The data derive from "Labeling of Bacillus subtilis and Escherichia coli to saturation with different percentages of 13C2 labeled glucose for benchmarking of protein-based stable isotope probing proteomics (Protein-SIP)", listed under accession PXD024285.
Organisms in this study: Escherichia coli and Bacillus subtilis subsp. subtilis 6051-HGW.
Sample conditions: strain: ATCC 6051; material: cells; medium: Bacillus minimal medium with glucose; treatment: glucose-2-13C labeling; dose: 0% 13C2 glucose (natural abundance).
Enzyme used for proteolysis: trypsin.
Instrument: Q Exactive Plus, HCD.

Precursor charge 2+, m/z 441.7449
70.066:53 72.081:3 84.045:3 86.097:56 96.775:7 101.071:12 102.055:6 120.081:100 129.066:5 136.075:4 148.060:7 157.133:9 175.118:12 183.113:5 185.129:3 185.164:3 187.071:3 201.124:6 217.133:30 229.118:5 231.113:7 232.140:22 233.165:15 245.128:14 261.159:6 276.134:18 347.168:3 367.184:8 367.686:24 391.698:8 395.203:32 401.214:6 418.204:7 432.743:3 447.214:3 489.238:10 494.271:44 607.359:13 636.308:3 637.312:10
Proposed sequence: GAFLVGYR (prob. 99%)
Modifications: none | Formula: C42H63N11O10 | Calculated monoisotopic mass: 881.4759 Da | Matched intensity: 55% | Bonds covered: 5 of 7 | From protein: Probable NADH-dependent flavin oxidoreductase YqiG (yqiG, P54524) | Measured neutral mass: 881.475 Da
Labelled peaks: y1 (175.118) | y3 (395.203) | y4 (494.271) | y5 (607.359) | b2 (129.066) | b3 (276.134) | a2 (101.071) | prec-H2O^2+ (432.743) | internal-FL-CO (233.165) | internal-FL (261.159) | imm(V) (72.081) | imm(L/I) (86.097) | imm(F) (120.081) | imm(Y) (136.075)